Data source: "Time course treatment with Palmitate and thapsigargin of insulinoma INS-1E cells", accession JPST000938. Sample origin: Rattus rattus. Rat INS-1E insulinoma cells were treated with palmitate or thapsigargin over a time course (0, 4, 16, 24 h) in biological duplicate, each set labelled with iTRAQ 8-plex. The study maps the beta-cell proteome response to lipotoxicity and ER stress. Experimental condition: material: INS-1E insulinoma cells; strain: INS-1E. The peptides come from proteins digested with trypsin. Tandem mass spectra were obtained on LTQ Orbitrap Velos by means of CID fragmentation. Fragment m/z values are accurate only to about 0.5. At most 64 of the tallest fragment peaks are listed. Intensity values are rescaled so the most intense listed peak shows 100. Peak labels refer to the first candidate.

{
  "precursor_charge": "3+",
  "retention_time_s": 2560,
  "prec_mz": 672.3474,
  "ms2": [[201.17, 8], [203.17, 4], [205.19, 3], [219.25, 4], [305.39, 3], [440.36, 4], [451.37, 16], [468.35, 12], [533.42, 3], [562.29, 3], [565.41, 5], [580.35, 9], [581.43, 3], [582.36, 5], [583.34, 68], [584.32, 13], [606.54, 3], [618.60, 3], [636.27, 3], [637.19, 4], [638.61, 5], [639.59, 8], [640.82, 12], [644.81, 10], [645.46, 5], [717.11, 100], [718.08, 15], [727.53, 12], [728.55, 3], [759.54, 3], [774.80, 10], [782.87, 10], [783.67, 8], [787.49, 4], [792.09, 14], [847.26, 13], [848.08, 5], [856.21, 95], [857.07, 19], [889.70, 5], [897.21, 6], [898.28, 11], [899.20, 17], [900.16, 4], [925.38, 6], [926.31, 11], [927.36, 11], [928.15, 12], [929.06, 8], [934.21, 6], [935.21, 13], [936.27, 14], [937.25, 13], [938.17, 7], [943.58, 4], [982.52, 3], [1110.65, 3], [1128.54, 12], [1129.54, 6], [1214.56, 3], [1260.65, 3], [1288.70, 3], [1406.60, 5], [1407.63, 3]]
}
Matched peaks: 440.36 is a1, 451.37 is y1, 468.35 is b1, 565.41 is b2-H2O, 580.35 is y2 or b7++, 583.34 is b2, 584.32 is b2 isotope, 644.81 is b8++, 717.11 is y9++, 727.53 is y3, 728.55 is y3 isotope, 774.80 is y10++, 782.87 is b10++, 787.49 is b4, 856.21 is y4, 857.07 is y4 isotope, 1288.70 is b8
Best match: [+304.2054]-YDGFRESEFEK[+304.2054]
ID confidence: 0.99
Mods: an iTRAQ 8-plex tag on the N-terminus and an iTRAQ 8-plex tag on K11
Calculated monoisotopic mass: 2014.0257 Da
Precursor mass error: -2.7 ppm
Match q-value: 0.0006
Observed mass: 2014.020 Da